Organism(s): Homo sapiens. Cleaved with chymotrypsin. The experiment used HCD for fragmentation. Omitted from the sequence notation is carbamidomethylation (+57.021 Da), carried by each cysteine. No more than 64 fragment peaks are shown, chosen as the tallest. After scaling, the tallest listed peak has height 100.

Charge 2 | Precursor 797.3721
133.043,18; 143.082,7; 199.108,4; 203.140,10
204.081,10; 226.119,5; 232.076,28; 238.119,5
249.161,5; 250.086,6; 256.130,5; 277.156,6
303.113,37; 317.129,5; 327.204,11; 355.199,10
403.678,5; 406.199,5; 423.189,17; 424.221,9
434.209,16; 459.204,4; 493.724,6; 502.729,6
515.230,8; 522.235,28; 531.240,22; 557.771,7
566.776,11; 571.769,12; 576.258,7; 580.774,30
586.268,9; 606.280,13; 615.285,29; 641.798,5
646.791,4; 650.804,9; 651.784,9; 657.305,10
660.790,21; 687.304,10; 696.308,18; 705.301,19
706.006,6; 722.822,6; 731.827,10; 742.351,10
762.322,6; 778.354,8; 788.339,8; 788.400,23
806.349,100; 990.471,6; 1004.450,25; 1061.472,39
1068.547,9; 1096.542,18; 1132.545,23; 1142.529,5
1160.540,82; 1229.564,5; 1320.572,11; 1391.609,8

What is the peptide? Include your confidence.
RNTGM[+15.9949]ETPTGVCAAL
Match probability: 99%

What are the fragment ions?
133.043: imm(C(cam))
143.082: internal-AA
199.108: internal-TP
203.140: y2
204.081: internal-CA-CO
232.076: internal-CA
238.119: internal-PTG-H2O
256.130: internal-PTG
303.113: internal-CAA
317.129: internal-GVC
355.199: internal-PTGV
403.678: b7++
434.209: y4
493.724: b9-H2O++
502.729: b9++
515.230: internal-PTGVC
522.235: b10-H2O++
531.240: b10++
571.769: b11-H2O++
576.258: b5
580.774: b11++
586.268: internal-PTGVCA
651.784: b12-H2O++
660.790: b12++
687.304: b13-H2O++
696.308: b13++
705.301: b6
722.822: b14-H2O++
731.827: b14++
742.351: b7-CH4SO
778.354: a7
788.339: b7-H2O
788.400: y8
806.349: b7
1004.450: b9
1061.472: b10
1096.542: b11-CH4SO
1132.545: a11
1142.529: b11-H2O
1160.540: b11
1320.572: b12
1391.609: b13